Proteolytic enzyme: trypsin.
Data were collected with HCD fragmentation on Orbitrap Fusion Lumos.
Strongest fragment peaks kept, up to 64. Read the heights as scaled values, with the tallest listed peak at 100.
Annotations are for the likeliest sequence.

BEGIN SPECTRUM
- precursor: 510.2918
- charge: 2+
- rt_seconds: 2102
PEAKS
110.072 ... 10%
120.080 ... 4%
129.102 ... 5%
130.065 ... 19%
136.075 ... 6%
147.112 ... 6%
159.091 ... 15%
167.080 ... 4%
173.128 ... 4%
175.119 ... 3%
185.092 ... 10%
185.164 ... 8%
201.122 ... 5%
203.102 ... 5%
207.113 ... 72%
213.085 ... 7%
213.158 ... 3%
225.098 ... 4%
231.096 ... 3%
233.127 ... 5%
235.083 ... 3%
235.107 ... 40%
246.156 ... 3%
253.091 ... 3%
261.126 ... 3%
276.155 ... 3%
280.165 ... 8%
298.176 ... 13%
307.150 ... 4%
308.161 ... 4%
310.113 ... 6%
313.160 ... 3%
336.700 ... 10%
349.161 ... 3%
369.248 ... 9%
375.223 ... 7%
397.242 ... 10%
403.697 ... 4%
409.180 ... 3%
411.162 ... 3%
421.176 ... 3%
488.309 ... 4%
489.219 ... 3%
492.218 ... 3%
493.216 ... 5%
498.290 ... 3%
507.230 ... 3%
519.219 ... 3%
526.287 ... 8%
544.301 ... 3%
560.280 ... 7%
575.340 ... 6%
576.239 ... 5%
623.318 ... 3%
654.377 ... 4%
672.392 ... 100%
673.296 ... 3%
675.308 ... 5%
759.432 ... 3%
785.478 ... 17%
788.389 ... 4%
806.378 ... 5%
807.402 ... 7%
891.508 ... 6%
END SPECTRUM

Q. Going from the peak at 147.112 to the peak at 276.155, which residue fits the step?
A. A gap of 129.043 fits glutamate (E), residue mass 129.043.

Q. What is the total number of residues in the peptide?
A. 9 residues long.

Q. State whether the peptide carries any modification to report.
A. No, nothing to report.

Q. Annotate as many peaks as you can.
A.
y1 +K 147.112
y2 +E 276.155
y3 +V 375.223
y4 +L 488.309
y5 +S 575.340
y6 +P 672.392
y6^2 336.700
y7 +I 785.478
b2 +SF 235.107
y1-18 129.102
y6-18 654.377
a2 207.113
int PS-18 167.080
int SL-28 173.128
int PS 185.092
int LV-28 185.164
int SL 201.122
int LV 213.158
int IPS-18 280.165
int IPS 298.176
int PSLV 397.242
int PSLVE 526.287
Imm-F 120.080

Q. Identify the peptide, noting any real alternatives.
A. SFIPSLVEK (99%)

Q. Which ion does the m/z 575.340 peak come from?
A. m/z 575.340 = y5; the last 5 residues (SLVEK), charge 1+.

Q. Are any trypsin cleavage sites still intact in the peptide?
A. The peptide contains none.

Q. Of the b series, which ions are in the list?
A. b2.